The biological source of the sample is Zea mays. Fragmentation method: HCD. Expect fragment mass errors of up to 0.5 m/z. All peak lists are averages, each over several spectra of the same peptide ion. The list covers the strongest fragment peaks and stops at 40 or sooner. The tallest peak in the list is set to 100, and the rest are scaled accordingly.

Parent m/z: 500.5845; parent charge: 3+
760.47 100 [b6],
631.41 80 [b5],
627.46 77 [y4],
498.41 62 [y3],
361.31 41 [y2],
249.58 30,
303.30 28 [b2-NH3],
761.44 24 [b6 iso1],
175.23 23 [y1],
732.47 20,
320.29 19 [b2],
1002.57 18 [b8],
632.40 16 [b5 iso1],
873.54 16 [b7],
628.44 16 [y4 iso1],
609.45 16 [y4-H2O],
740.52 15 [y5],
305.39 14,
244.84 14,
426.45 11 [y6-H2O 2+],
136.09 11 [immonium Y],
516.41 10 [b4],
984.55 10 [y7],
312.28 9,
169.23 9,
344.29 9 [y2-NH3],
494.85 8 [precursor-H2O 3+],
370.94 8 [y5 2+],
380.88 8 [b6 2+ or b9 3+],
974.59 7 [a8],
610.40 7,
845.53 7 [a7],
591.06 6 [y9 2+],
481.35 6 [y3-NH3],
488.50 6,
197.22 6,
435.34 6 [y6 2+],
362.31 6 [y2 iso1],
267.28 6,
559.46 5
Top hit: YRPVDEIEHWR (99%)
Modified residues: none
Calculated mass: 1498.7317 Da
Backbone bonds with an ion: 8 of 10